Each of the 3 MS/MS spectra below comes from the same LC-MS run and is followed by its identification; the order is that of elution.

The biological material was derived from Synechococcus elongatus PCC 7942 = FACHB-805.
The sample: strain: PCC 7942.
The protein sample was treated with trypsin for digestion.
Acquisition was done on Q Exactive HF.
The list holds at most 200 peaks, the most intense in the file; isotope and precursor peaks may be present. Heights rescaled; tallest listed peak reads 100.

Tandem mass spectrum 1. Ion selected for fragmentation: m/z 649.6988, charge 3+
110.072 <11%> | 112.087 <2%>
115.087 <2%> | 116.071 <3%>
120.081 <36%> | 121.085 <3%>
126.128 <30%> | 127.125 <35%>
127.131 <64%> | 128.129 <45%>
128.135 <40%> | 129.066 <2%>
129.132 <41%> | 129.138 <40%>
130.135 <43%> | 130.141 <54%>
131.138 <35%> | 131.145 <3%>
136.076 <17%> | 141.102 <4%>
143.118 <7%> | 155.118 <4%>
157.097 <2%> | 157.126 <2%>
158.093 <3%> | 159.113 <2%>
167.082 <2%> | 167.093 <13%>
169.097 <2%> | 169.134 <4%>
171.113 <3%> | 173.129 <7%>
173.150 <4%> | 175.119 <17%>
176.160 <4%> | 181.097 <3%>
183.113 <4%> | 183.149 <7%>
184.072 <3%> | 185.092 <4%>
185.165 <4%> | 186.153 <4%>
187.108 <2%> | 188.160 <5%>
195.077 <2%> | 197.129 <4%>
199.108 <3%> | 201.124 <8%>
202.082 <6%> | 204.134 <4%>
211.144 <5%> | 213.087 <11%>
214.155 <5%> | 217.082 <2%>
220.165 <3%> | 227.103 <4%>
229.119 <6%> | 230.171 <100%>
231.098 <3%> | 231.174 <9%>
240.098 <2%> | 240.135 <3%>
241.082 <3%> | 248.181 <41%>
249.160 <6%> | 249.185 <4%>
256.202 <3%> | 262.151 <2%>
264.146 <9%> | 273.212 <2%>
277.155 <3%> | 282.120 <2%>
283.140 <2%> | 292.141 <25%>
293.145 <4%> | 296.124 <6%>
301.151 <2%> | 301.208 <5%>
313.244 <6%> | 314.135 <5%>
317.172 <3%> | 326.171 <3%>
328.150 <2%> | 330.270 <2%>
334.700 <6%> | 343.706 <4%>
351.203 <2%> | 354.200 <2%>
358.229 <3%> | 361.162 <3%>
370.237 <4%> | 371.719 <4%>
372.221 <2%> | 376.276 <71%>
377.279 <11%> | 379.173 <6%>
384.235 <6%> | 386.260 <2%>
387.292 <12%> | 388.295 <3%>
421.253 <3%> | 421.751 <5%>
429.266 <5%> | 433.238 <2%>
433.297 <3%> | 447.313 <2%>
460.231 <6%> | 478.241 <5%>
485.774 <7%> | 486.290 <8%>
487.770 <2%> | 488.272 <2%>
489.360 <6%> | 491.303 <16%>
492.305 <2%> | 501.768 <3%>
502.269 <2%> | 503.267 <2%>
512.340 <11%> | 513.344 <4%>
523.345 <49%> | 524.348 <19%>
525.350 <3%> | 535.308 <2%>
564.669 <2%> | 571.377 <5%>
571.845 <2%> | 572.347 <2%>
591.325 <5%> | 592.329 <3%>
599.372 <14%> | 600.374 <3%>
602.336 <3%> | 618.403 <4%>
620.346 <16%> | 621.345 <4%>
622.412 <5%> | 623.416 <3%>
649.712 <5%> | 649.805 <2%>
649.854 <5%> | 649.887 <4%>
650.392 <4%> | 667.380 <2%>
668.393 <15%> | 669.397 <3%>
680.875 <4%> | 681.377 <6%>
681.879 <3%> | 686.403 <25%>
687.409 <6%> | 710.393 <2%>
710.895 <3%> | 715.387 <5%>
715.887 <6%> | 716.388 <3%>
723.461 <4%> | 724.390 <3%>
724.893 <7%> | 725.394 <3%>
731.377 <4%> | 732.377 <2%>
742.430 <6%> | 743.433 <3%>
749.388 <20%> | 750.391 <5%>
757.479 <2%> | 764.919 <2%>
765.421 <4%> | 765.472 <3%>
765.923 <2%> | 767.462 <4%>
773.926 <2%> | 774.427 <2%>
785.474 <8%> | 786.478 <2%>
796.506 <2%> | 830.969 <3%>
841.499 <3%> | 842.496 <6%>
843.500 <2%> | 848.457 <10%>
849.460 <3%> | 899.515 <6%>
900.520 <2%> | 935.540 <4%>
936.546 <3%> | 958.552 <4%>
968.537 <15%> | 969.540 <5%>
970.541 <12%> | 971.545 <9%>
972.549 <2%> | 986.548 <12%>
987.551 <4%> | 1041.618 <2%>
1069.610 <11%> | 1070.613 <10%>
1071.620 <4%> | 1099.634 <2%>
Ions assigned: reporter ion (126.13) | reporter ion (127.13) | reporter ion (127.13) | reporter ion (128.13) | reporter ion (128.14) | reporter ion (129.13) | reporter ion (129.14) | reporter ion (130.14) | reporter ion (130.14) | reporter ion (131.14) | reporter ion (131.15) | internal GGS-H2O (184.07) | internal GGS (202.08) | cleaved tag (230.17) | cleaved tag 13C (231.17) | a1+ (273.21) | internal SVGG (301.15) | b1+ (301.21) | y1+ (376.28) | y1+ 13C (377.28) | b2+ (429.27) | b3+ (486.29) | y2+ (491.30) | y2+ 13C (492.31) | a4+ (571.38) | b4+ (599.37) | b4+ 13C (600.37) | y3-H2O+ (602.34) | y3+ (620.35) | y3+ 13C (621.35) | b5-H2O+ (668.39) | b5-H2O+ 13C (669.40) | b5+ (686.40) | b5+ 13C (687.41) | y4-H2O+ (731.38) | y4-H2O+ 13C (732.38) | y4+ (749.39) | y4+ 13C (750.39) | a6+ (757.48) | b6-H2O+ (767.46) | b6+ (785.47) | b6+ 13C (786.48) | b7+ (842.50) | b7+ 13C (843.50) | y5+ (848.46) | y5+ 13C (849.46) | b8+ (899.52) | b8+ 13C (900.52) | a9+ (958.55) | b9-H2O+ (968.54) | b9-H2O+ 13C (969.54) | b9+ (986.55) | b9+ 13C (987.55) | b10+ (1099.63)
Possible sequences: {"(tmt)-AQGLSVGGSLVEEDK(tmt)": 0.99}

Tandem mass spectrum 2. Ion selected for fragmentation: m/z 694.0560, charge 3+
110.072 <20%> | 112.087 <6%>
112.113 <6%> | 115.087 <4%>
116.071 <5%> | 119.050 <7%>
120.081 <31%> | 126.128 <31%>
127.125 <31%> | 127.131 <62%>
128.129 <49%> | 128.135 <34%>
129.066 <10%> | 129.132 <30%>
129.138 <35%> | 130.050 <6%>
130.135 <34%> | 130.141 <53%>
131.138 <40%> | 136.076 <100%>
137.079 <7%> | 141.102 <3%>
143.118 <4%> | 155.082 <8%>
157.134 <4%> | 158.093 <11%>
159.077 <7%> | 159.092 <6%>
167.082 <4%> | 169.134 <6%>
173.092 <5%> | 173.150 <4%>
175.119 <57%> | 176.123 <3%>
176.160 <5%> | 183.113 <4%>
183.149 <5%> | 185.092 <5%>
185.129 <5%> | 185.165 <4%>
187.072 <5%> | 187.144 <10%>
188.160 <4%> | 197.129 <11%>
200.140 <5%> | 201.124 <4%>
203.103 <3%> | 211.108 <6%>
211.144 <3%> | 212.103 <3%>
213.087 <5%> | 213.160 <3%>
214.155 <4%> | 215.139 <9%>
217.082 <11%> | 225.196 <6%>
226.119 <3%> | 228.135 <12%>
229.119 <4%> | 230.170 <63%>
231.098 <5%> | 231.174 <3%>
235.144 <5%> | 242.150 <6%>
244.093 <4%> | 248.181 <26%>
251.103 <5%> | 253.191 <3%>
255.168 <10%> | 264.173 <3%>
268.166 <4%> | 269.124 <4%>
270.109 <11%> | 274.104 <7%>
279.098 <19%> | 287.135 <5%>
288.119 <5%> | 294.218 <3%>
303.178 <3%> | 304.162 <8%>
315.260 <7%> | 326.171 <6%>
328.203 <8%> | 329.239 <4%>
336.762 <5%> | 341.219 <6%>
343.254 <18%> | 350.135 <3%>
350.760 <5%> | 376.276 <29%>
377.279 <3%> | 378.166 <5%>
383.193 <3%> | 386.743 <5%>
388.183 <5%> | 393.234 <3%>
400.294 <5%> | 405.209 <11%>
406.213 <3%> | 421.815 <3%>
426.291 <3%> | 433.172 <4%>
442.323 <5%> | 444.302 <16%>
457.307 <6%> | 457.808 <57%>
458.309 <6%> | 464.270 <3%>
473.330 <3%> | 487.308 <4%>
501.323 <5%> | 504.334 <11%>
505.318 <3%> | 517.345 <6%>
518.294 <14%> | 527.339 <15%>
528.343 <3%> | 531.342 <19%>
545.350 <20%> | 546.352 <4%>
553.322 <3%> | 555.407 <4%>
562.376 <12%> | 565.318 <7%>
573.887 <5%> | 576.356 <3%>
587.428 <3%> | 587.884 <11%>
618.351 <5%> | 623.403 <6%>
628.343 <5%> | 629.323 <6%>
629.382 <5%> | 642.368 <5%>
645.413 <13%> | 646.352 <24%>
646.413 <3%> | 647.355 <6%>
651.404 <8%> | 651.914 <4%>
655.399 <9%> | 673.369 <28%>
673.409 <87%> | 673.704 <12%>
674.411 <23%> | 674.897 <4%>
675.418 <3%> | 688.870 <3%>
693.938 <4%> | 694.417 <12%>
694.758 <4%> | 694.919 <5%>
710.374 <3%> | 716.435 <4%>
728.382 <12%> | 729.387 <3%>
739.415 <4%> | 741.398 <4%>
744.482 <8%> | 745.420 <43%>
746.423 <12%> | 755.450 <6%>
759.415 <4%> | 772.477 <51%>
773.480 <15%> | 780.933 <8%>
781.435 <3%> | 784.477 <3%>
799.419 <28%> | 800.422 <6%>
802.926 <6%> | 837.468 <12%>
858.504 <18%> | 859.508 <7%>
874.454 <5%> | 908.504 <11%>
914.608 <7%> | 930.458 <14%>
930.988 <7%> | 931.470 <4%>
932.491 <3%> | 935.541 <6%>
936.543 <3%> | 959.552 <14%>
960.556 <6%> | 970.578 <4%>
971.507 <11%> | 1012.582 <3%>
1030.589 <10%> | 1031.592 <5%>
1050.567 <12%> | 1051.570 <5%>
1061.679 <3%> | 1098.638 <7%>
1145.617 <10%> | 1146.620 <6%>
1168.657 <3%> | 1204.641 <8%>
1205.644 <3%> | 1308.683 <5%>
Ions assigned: R-NH3 immonium (112.09) | reporter ion (126.13) | reporter ion (127.13) | reporter ion (127.13) | reporter ion (128.13) | reporter ion (128.14) | reporter ion (129.13) | reporter ion (129.14) | reporter ion (130.14) | reporter ion (130.14) | reporter ion (131.14) | Y immonium (136.08) | Y immonium 13C (137.08) | internal AT-H2O (155.08) | y1-NH3+ (158.09) | internal DA-CO (159.08) | internal AT (173.09) | y1+ (175.12) | y1+ 13C (176.12) | internal TT-H2O (185.09) | internal LV-CO (185.17) | internal DA (187.07) | internal TL-CO (187.14) | internal TL-H2O (197.13) | internal QV-CO (200.14) | internal TT (203.10) | internal TE-H2O (213.09) | internal LV (213.16) | internal QL-CO (214.16) | internal TL (215.14) | internal QV (228.14) | cleaved tag (230.17) | internal TE (231.10) | cleaved tag 13C (231.17) | internal QL (242.15) | internal YD-CO (251.10) | internal DAT-H2O (270.11) | internal YD (279.10) | y2-NH3+ (287.14) | internal DAT (288.12) | y2+ (304.16) | a1+ (315.26) | internal LVQ (341.22) | b1+ (343.25) | internal YDA (350.14) | internal VYD (378.17) | y3-NH3+ (388.18) | y3+ (405.21) | y3+ 13C (406.21) | b2-H2O+ (426.29) | b2+ (444.30) | y4+ (518.29) | b3-H2O+ (527.34) | b3-H2O+ 13C (528.34) | b3+ (545.35) | b3+ 13C (546.35) | y5-H2O+ (628.34) | y5-NH3+ (629.32) | a4+ (645.41) | y5+ (646.35) | a4+ 13C (646.41) | y5+ 13C (647.36) | b4-H2O+ (655.40) | b4+ (673.41) | b4+ 13C (674.41) | b4+ 13C2 (675.42) | a5+ (744.48) | y6+ (745.42) | y6+ 13C (746.42) | b5-NH3+ (755.45) | b5+ (772.48) | b5+ 13C (773.48) | y7+ (858.50) | y7+ 13C (859.51) | b6+ (935.54) | b6+ 13C (936.54) | y8+ (959.55) | y8+ 13C (960.56) | y9-H2O+ (1012.58) | y9+ (1030.59) | y9+ 13C (1031.59) | b7+ (1050.57) | b7+ 13C (1051.57) | y10+ (1145.62) | y10+ 13C (1146.62) | b9-H2O+ (1204.64) | b9-H2O+ 13C (1205.64) | y11+ (1308.68)
Possible sequences: {"(tmt)-LTTQVYDATLVQLTER": 0.99}
Looks chimeric with: (tmt)-K(tmt)IVDFLAGEFQK(tmt)/3 at m/z 694.76, with y1+ (376.28) | y2+ (504.33) | y3+ (651.40) | y5+ (837.47) | y6+ (908.50) | b4+ (914.61) | b5+ (1061.68) | y8+ (1168.66)

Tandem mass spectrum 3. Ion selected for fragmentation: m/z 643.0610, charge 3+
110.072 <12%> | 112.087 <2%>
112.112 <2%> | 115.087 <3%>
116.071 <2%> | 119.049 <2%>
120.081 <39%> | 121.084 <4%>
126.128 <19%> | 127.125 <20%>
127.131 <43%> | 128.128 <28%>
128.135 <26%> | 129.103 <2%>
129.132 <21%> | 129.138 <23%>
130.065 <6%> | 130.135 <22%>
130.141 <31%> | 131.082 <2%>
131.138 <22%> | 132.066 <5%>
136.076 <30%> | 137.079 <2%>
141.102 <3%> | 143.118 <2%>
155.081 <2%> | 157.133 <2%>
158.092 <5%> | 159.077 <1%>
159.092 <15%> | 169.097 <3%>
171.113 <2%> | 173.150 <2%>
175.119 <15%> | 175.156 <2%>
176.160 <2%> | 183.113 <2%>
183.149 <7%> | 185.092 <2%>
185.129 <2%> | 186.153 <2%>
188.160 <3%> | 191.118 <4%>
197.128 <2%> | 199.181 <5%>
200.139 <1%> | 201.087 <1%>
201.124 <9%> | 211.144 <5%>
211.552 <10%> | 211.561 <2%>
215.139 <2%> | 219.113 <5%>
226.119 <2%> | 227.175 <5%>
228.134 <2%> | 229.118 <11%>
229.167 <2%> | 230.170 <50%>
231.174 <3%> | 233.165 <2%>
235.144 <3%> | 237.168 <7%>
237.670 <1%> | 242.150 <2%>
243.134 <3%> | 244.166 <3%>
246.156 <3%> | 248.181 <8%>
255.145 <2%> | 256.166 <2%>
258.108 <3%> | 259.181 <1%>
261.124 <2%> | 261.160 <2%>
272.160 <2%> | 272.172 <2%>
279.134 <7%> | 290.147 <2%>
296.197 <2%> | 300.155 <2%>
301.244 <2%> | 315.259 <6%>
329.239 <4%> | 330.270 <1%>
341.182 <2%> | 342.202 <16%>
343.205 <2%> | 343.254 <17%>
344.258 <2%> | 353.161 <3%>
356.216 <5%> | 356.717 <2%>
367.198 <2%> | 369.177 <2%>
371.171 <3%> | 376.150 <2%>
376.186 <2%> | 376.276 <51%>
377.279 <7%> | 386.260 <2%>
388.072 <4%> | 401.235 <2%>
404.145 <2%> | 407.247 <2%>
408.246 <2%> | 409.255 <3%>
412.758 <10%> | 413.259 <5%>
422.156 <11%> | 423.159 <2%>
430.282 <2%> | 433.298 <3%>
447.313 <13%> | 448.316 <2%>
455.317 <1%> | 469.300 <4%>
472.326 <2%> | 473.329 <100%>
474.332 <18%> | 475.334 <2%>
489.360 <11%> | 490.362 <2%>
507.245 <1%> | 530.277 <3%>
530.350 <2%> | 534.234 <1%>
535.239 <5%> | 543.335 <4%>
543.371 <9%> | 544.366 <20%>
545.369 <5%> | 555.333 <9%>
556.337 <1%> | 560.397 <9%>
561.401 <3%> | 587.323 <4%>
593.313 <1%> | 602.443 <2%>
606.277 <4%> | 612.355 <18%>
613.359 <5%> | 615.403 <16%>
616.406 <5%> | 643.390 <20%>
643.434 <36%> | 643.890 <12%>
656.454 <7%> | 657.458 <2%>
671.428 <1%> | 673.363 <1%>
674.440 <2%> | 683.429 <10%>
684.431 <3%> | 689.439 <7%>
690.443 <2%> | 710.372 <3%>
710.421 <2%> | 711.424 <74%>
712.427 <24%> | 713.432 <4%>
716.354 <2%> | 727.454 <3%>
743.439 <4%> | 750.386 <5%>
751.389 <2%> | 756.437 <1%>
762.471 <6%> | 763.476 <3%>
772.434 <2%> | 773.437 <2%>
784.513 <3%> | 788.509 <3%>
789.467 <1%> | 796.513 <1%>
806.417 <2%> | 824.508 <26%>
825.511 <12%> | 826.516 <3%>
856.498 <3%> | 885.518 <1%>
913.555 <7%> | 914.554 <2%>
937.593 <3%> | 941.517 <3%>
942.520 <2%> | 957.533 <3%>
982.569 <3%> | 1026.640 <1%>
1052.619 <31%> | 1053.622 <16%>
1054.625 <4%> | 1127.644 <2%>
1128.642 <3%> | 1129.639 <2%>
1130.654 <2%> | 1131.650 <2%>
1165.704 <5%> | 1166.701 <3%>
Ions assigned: F immonium (120.08) | F immonium 13C (121.08) | reporter ion (126.13) | reporter ion (127.13) | reporter ion (127.13) | reporter ion (128.13) | reporter ion (128.14) | reporter ion (129.13) | reporter ion (129.14) | reporter ion (130.14) | reporter ion (130.14) | reporter ion (131.14) | internal AP-CO (141.10) | internal AP (169.10) | internal FA-CO (191.12) | internal IL-CO (199.18) | internal LD-CO (201.12) | internal FA (219.11) | internal IL (227.18) | internal LD (229.12) | cleaved tag (230.17) | cleaved tag 13C (231.17) | internal LF-CO (233.17) | y2++ (237.17) | y2++ 13C (237.67) | internal LF (261.16) | a1+ (315.26) | internal ILD (342.20) | internal ILD 13C (343.21) | b1+ (343.25) | b1+ 13C (344.26) | internal PDGV (369.18) | internal DLF (376.19) | y1+ (376.28) | y1+ 13C (377.28) | y2-H2O+ (455.32) | y2+ (473.33) | y2+ 13C (474.33) | y2+ 13C2 (475.33) | y8-H2O++ (543.34) | y3+ (544.37) | y3+ 13C (545.37) | b3+ (555.33) | b3+ 13C (556.34) | b4+ (612.36) | b4+ 13C (613.36) | y4+ (615.40) | y4+ 13C (616.41) | a5+ (683.43) | a5+ 13C (684.43) | b5+ (711.42) | b5+ 13C (712.43) | b5+ 13C2 (713.43) | y5+ (762.47) | y5+ 13C (763.48) | a6+ (796.51) | b6+ (824.51) | b6+ 13C (825.51) | b6+ 13C2 (826.52) | b7+ (937.59) | b8+ (1052.62) | b8+ 13C (1053.62) | b8+ 13C2 (1054.63) | b9+ (1165.70) | b9+ 13C (1166.70)
Possible sequences: {"(tmt)-LPDGVILDLFAAPK(tmt)": 0.99}